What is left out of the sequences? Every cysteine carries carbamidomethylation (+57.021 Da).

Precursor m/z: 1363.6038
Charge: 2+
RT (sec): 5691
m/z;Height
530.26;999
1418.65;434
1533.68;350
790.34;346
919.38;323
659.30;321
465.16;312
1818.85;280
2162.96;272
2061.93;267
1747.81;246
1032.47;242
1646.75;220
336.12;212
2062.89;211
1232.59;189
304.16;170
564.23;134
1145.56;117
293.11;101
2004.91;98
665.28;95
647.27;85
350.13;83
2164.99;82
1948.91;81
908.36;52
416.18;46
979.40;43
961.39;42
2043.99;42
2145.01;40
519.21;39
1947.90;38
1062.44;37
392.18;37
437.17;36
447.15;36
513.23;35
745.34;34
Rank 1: DGYEVTGGEATLDGESLLEMEPEER (99%)
Formula: C113H176N28O48S
Error: +0.7 ppm
Matched intensity: 93%
Bonds covered: 19 of 24
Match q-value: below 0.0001
Protein match: FeS assembly ATPase SufC (Pden_3966, A1B938)
Position in protein: 53-77
Organism: Paracoccus denitrificans
Precursor neutral mass: 2725.193 Da
Order not fixed by the main ion series: D1-Y3, G14-E15, P22-E23, E24-R25
Marked peaks: 304.16 y2; 530.26 y4; 659.30 y5; 790.34 y6; 919.38 y7; 1032.47 y8; 1145.56 y9; 1232.59 y10; 1418.65 y12; 1533.68 y13; 1646.75 y14; 1747.81 y15; 1818.85 y16; 1947.90 y17; 2004.91 y18; 2061.93 y19; 2162.96 y20; 336.12 b3; 465.16 b4; 564.23 b5; 665.28 b6; 908.36 b9; 979.40 b10; 416.18 y3-NH3; 513.23 y4-NH3; 447.15 b4-H2O; 647.27 b6-H2O; 961.39 b10-H2O; 1062.44 b11-H2O; 437.17 a4; 293.11 internal YE; 350.13 internal GYE; 392.18 internal YEV; 1948.91 y17 13C

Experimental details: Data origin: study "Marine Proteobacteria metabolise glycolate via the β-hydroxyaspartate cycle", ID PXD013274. This one is from Paracoccus denitrificans PD1222. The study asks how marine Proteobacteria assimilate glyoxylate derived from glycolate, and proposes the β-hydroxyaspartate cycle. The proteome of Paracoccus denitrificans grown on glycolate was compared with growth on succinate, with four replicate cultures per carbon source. Sample conditions: strain: PD1222; material: cells; time: mid-exponential phase; extract: SDS lysate, tryptic peptides (SP3). Cleaved with trypsin. Note that the instrument was Q Exactive.